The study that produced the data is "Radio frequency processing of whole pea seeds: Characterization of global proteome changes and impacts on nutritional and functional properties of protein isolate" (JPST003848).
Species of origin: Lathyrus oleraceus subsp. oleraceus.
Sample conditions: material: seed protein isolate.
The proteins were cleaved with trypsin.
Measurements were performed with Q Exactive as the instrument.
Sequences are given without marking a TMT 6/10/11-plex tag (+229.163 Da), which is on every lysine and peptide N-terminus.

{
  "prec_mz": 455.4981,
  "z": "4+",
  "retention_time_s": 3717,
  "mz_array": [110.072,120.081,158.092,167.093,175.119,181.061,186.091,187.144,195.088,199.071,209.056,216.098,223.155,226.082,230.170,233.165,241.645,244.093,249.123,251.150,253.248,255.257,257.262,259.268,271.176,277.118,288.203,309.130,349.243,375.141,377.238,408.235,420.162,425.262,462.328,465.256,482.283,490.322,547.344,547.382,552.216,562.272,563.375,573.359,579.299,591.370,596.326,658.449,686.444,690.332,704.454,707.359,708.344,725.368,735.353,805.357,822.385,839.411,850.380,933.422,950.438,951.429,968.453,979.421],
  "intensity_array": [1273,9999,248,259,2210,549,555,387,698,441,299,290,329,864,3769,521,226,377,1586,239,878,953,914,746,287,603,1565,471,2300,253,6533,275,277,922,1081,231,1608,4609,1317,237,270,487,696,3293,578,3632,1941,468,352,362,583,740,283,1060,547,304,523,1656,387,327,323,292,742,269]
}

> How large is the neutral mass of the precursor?
1817.963 Da = 4 × (m/z − 1.00728).

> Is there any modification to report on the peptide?
The answer is no.

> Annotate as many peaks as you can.
110.072 immonium H, 120.081 immonium F, 158.092 y1-NH3+, 167.093 int(GH-CO), 175.119 y1+, 195.088 int(GH), 216.098 int(EN-CO), 223.155 int(HI-CO), 226.082 int(EN-H2O), 230.170 whole tag, 241.645 y4++, 244.093 int(EN), 249.123 int(FE-CO), 251.150 int(HI), 271.176 y2-NH3+, 277.118 int(FE), 288.203 y2+, 309.130 int(NGH), 349.243 a1+, 377.238 b1+, 408.235 y3-NH3+, 425.262 y3+, 462.328 a2+, 465.256 y4-NH3+, 482.283 y4+, 490.322 b2+, 563.375 a3+, 573.359 b3-H2O+, 579.299 y5-NH3+, 591.370 b3+, 596.326 y5+, 686.444 b4-H2O+, 704.454 b4+, 707.359 y6-H2O+, 708.344 y6-NH3+, 725.368 y6+, 822.385 y7-NH3+, 839.411 y7+, 950.438 y8-H2O+, 951.429 y8-NH3+, 968.453 y8+

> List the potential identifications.
FLTLFENENGHIR
Confidence: 99%

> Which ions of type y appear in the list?
y1, y2, y3, y4, y5, y6, y7 and y8.